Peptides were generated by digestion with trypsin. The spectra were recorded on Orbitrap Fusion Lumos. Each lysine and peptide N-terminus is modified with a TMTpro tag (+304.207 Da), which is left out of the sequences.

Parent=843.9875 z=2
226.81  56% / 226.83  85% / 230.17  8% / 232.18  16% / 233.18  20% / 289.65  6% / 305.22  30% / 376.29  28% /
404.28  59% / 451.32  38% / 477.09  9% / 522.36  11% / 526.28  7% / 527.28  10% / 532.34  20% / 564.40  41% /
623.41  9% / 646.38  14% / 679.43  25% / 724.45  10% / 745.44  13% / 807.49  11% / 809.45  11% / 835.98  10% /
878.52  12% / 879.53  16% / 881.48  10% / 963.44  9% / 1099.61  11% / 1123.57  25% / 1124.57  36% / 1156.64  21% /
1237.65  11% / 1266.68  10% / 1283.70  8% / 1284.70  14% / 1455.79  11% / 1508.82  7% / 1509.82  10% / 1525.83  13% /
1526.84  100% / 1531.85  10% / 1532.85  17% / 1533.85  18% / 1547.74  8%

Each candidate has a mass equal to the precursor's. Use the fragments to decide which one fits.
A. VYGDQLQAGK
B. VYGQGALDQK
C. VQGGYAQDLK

Chosen: C (VQGGYAQDLK).

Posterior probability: 99%
Peak annotations: y1 +K = 451.32, y2 +L = 564.40, y3 +D = 679.43, y4 +Q = 807.49, y5 +A = 878.52, y9 = 1283.70, b1 +V = 404.28, b2 +Q = 532.34, b4 +GG = 646.38, b5 +Y = 809.45, b8 +AQD = 1123.57, a1 = 376.29, cleaved tag = 305.22